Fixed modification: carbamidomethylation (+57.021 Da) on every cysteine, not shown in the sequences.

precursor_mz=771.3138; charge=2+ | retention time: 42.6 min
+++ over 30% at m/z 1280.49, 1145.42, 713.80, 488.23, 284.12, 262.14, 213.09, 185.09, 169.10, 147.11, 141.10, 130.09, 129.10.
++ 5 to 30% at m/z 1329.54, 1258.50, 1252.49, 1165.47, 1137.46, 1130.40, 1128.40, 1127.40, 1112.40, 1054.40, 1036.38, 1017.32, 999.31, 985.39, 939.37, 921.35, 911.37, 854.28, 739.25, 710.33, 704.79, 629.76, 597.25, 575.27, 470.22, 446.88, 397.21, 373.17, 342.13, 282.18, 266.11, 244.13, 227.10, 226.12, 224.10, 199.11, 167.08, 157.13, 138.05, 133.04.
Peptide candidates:
#1 DPALCCDLSPEDK with a sodium ion in place of a proton (+21.982 Da); the site is not settled, probability 90%
Neutral mass: 1540.613 Da
Annotation:
- 147.11: y1
- 262.14: y2
- 488.23: y4
- 575.27: y5
- 985.39: y8
- 1145.42: y9
- 1258.50: y10
- 629.76: y10 2+
- 1329.54: y11
- 713.80: y12 2+
- 213.09: b2
- 284.12: b3
- 397.21: b4
- 854.28: b7
- 1054.40: b9
- 1280.49: b11
- 129.10: y1-H2O
- 130.09: y1-NH3
- 244.13: y2-H2O
- 373.17: y3-H2O
- 470.22: y4-H2O
- 1127.40: y9-H2O
- 1128.40: y9-NH3
- 704.79: y12-H2O 2+
- 266.11: b3-H2O
- 1036.38: b9-H2O
- 185.09: a2
- 1252.49: a11
- 141.10: int. PA-CO
- 169.10: int. PA
- 199.11: int. PE-CO
- 227.10: int. PE
- 282.18: int. PAL
- 342.13: int. PED
- 739.25: int. PALCCD(na)
- 133.04: immonium C(cam)

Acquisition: Taxon: Mus musculus. The sample: strain: CD1; material: plasma; extract: heparin-bound fraction; health: normal pancreas. The protease here was trypsin. Spectrometer: Q Exactive.